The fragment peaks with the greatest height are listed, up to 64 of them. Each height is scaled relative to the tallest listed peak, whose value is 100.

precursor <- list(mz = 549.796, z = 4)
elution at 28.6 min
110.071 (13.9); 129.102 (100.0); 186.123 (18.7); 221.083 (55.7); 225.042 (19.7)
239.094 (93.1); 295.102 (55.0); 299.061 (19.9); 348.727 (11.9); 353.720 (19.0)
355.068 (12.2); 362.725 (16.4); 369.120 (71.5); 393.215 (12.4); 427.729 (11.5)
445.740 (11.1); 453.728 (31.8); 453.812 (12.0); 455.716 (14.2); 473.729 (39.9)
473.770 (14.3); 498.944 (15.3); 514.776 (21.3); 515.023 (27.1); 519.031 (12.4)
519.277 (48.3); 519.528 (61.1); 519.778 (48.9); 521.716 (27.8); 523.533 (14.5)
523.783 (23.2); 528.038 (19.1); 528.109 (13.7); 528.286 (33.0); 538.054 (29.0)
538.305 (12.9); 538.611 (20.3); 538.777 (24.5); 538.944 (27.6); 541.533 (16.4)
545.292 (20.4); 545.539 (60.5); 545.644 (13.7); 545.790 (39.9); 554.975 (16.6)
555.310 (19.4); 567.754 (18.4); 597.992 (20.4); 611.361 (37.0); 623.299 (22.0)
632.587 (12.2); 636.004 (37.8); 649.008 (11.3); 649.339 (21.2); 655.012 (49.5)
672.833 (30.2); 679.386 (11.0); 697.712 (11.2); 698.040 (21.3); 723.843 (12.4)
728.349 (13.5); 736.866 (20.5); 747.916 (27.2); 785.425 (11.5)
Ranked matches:
1. QRTPKIQVYSRHPAENGKS, very high
Chemical formula: C94H154N32O29
Bond coverage: 11 of 18
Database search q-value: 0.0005
From protein: Beta-2-microglobulin (B2M, P61769)
Taxon: Homo sapiens
Ions assigned:
m/z 110.071: imm H
m/z 353.720: b6-H2O^2+
m/z 362.725: b6^2+
m/z 498.944: b12^3+
m/z 545.292: precursor-H2O^4+
m/z 545.539: precursor-NH3^4+
m/z 545.790: precursor-NH3^4+ isotope
m/z 554.975: b14^3+
m/z 555.310: b14^3+ isotope
m/z 597.992: b15^3+
m/z 611.361: b5
m/z 623.299: y11^2+
m/z 636.004: b16^3+
m/z 655.012: b17^3+
m/z 672.833: y12^2+
m/z 679.386: b11^2+
m/z 697.712: b18^3+
m/z 698.040: b18^3+ isotope
m/z 728.349: y13-NH3^2+
m/z 736.866: y13^2+
m/z 747.916: b12^2+

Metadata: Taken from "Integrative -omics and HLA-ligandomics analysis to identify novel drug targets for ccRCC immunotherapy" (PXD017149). Origin (species): Homo sapiens. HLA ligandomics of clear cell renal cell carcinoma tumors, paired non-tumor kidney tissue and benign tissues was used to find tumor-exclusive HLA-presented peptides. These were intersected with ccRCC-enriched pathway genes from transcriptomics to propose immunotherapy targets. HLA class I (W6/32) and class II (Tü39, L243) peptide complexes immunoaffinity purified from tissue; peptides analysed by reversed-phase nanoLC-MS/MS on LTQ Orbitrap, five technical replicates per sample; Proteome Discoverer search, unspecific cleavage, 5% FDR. The sample: material: tumor tissue; clinical group: clear cell renal cell carcinoma; extract: HLA class II peptides (Tü39 and L243 immunoprecipitation). Which protease was used? None; the peptides were measured undigested. For these measurements the instrument was LTQ Orbitrap and fragmentation was done by HCD.